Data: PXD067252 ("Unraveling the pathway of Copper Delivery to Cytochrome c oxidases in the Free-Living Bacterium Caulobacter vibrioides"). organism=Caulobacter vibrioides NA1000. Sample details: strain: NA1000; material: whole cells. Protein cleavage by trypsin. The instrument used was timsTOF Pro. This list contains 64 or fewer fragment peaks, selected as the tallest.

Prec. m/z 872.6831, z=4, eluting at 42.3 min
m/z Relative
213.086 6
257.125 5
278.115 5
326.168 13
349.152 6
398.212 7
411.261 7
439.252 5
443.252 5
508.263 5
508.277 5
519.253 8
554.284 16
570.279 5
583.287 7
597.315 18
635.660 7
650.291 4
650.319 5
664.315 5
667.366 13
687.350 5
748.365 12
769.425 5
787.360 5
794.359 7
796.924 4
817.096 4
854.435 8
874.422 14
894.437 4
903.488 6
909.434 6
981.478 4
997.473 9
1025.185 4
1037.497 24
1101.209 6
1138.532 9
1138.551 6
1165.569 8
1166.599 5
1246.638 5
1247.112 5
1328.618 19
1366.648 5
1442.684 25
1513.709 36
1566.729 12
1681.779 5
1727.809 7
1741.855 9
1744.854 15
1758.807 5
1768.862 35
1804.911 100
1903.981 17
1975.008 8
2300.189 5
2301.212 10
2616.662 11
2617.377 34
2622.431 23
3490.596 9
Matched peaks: 213.086 int(PD), 257.125 int(NAA), 278.115 int(YN), 326.168 int(PDL), 349.152 int(AYN), 398.212 y_3, 439.252 int(PDLI), 443.252 int(IDIT), 508.263 y_4-H2O, 519.253 y_9(2+), 554.284 int(PDLID), 583.287 b_11(2+), 597.315 y_5, 667.366 int(PDLIDI), 748.365 b_14-H2O(2+), 796.924 y_14(2+), 854.435 y_15(2+), 894.437 y_16-NH3(2+), 997.473 b_9, 1037.497 y_9, 1101.209 y_30(3+), 1138.551 y_10, 1165.569 b_11, 1166.599 b_22-H2O(2+), 1328.618 b_12, 1366.648 y_12, 1442.684 b_13, 1513.709 b_14, 1566.729 b_15-H2O, 1804.911 y_16, 1903.981 y_17, 1975.008 y_18
Peptide: SVVMDLNHTPAYNAAVPDLIDITPDEVAQHNK
Probability: 90%
Other possibilities: none in contention
Modified residues: none
Elemental formula: C152H239N41O51S
Calculated monoisotopic mass: 3486.7089 Da
Error: -1.6 ppm
Share of listed intensity explained: 60%
Protein match: Integral membrane protein (CCNA_01295, A0A0H3C7S8)
Protein positions: 213-244
Organism: Caulobacter vibrioides
Measured neutral mass: 3486.703 Da
Residues whose order the peaks leave open: S1-V2, V3-T9, P10-A11, D21-I22, P24-V27, A28-Q29, H30-K32